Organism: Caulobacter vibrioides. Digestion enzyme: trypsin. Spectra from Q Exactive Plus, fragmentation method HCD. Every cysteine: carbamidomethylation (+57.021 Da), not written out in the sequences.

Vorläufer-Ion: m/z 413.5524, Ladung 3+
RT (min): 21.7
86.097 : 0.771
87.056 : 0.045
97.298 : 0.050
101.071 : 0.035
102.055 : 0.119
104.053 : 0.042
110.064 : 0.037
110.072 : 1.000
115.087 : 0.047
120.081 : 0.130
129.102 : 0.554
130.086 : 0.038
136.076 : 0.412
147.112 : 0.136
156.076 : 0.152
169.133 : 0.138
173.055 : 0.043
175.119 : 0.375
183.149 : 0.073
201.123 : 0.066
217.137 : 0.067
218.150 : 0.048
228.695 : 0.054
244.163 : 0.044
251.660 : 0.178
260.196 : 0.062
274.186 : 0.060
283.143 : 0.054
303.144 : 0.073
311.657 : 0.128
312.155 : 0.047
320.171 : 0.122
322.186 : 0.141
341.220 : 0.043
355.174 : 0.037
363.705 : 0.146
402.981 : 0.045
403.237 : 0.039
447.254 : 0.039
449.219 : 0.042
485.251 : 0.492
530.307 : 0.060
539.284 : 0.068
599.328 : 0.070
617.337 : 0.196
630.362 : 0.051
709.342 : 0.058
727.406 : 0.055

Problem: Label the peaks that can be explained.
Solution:
| m/z | ion |
|---|---|
| 175.12 | y1 +R |
| 322.19 | y2 +F |
| 485.25 | y3 +Y |
| 311.66 | y4(2+) +H |
| 709.34 | y5 +S |
| 355.17 | y5(2+) |
| 320.17 | b2 +YR |
| 530.31 | b4 +PL |
| 617.34 | b5 +S |
| 303.14 | b2-NH3 |
| 599.33 | b5-H2O |
| 201.12 | int(LS) |
| 86.10 | imm L/I |
| 110.07 | imm H |
| 120.08 | imm F |
| 136.08 | imm Y |

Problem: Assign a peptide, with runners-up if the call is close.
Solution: YRPLSHYFR, 99%

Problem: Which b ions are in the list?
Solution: b2, b4 and b5.

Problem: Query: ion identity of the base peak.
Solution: The ion observed at m/z 110.072 is imm H. It represents the immonium ion of histidine.

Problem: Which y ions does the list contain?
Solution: y1, y2, y3, y4 and y5.

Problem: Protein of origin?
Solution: Glutamate synthase [NADPH] large chain (gltB, A0A0H3CDU5), residues 516 to 524.